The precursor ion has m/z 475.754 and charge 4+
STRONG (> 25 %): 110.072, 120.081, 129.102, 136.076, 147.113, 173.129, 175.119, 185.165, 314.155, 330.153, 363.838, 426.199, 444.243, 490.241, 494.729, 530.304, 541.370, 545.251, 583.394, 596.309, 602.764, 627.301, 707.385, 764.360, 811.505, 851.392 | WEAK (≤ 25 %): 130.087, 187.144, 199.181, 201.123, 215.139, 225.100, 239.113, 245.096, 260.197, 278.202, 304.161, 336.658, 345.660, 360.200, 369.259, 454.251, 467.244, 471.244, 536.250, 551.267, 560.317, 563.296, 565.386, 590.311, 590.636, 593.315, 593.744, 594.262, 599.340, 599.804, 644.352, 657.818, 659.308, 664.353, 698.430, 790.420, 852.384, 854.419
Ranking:
#1 LVRLTIDTHSHHWER: 0.99
Modifications: none | Chemical formula: C84H130N28O23 | Monoisotopic mass: 1898.9864 Da | Precursor neutral mass: 1898.987 Da
Peaks accounted for: 110.072 is H immonium; 175.119 is y1; 185.165 is a2; 187.144 is int LT-CO; 215.139 is int LT; 225.100 is int HS; 239.113 is int TH; 304.161 is y2; 314.155 is y4++; 330.153 is y7+++; 363.838 is y8+++; 369.259 is b3; 426.199 is y6++; 490.241 is y3; 494.729 is y7++; 536.250 is y8-H2O++; 545.251 is y8++; 560.317 is b10-NH3++; 565.386 is b5-H2O; 583.394 is b5; 596.309 is y14+++; 602.764 is y9++; 627.301 is y4; 659.308 is y10++; 764.360 is y5; 811.505 is b7; 851.392 is y6

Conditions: Sample conditions: run type: standard. How were the ions fragmented? By HCD. Source: synthetic peptides.